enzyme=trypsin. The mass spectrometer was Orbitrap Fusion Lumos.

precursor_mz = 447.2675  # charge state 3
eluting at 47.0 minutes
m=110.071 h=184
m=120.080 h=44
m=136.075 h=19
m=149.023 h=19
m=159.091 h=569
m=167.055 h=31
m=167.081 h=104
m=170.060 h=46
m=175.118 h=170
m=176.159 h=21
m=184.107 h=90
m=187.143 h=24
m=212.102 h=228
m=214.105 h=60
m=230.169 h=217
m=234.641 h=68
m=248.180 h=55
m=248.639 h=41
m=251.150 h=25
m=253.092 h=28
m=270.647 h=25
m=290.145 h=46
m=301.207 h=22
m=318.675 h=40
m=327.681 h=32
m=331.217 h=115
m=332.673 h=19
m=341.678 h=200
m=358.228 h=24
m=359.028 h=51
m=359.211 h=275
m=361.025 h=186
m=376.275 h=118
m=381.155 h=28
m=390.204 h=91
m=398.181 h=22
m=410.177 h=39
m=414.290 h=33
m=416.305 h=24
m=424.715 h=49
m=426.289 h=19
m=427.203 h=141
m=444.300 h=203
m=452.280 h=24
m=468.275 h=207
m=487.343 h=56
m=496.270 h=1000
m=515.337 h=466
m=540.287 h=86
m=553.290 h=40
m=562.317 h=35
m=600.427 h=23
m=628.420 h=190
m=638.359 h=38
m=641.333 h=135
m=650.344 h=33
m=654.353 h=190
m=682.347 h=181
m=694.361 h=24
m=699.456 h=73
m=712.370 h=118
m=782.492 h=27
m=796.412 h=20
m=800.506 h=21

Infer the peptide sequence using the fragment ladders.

The neutral mass calculated from the precursor m/z 447.2675 and charge 3+ is 1338.781 Da.

y-ion series, C-terminus onward, starting at 19.018 (water plus a proton):
y1 175.118: +156.100 = R
y2 290.145: +115.027 = D
y3 427.203: +137.058 = H
y4 540.287: +113.084 = L/I
y5 641.333: +101.046 = T
y6 712.370: +71.037 = A
How far from the last y ion to MH+? 627.42 = a gap of unknown composition

Stepping through the b ions from the N-terminus, beginning from a proton (1.007):
b1 331.217: +330.210 = T with the terminal +229.16
b2 444.300: +113.083 = L/I
b3 515.337: +71.037 = A
b4 628.420: +113.083 = L/I
b5 699.456: +71.036 = A
b6 800.506: +101.050 = T

Matched to [+229.1629]-TLALATLHDR, 1338.782 Da calc. Telling L from I takes more than these masses.

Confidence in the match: 0.99
Fragment assignments:
175.118 y1+
290.145 y2+
427.203 y3+
214.105 y3++
540.287 y4+
270.647 y4++
641.333 y5+
712.370 y6+
331.217 b1+
444.300 b2+
515.337 b3+
628.420 b4+
699.456 b5+
800.506 b6+
410.177 y3-NH3+
694.361 y6-H2O+
426.289 b2-H2O+
782.492 b6-H2O+
416.305 a2+
487.343 a3+
600.427 a4+
110.071 immonium H
230.169 cleaved tag